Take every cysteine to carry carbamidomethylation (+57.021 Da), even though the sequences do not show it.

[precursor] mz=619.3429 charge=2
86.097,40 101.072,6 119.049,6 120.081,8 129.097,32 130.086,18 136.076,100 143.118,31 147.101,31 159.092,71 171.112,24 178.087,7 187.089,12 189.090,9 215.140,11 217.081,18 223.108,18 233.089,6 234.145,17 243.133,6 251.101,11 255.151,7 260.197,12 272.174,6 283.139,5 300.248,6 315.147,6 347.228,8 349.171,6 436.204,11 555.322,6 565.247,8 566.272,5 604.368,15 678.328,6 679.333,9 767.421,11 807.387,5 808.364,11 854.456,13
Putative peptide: GLVNSYGSISLK
Chance of being right: 99%
Molecular formula: C55H92N14O18 | Bond coverage: 6 of 11 | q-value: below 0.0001 | From protein: Cell wall-associated serine protease PrtA (prtA, A0A0H2ZRA8) | Location: 792-803 | Neutral mass: 1236.671 Da | Residues whose order the peaks leave open: G1-L2, V3-N4, G7-I9, L11-K12
Fragment matches: 260.20 = y2 | 347.23 = y3 | 604.37 = y6 | 767.42 = y7 | 854.46 = y8 | 171.11 = b2 | 130.09 = y1-NH3 | 143.12 = a2 | 223.11 = int SY-CO | 233.09 = int SY-H2O | 251.10 = int SY | 86.10 = L/I immonium | 136.08 = Y immonium
Looks chimeric with: GAWLELESDSK (2+, m/z 617.80): 234.15 = y2 | 315.15 = b3 | 349.17 = y3 | 436.20 = y4 | 565.25 = y5 | 678.33 = y6

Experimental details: The study's record names Streptococcus pneumoniae TIGR4 and Streptococcus pneumoniae D39. Proteolysis was carried out with trypsin. Acquisition instrument: Q Exactive HF.